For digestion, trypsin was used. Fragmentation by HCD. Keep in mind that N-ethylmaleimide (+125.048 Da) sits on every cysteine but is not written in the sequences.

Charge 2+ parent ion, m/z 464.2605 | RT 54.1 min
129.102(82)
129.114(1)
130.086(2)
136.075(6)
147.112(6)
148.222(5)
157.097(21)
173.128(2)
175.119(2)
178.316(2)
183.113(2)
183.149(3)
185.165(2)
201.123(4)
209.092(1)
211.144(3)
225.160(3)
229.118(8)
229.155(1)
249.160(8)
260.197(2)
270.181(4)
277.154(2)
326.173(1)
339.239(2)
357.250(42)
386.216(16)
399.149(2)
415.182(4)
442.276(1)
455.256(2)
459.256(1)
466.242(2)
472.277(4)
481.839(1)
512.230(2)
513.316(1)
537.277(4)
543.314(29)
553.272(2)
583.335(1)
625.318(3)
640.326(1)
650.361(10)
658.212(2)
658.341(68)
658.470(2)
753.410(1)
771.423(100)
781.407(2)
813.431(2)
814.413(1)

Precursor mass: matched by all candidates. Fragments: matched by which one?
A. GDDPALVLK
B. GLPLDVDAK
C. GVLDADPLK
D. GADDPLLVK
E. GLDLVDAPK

C, i.e. GVLDADPLK. Ion matches (b and y): 3 for A, 2 for B, 11 for C, 2 for D and 2 for E.

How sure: high
Assignments: y1 = 147.11, y2 = 260.20, y3 = 357.25, y4 = 472.28, y5 = 543.31, y6 = 658.34, y7 = 771.42, y7²⁺ = 386.22, b2 = 157.10, b3 = 270.18, b8 = 781.41, y1-NH3 = 130.09, y3-H2O = 339.24, y6-H2O = 640.33, y7-H2O = 753.41, a2 = 129.10, parent-H2O²⁺ = 455.26, int(PL-CO) = 183.15, int(LD-CO) = 201.12, int(PL) = 211.14, int(LD) = 229.12, int(DPL) = 326.17, int(DADP) = 399.15, int(LDAD) = 415.18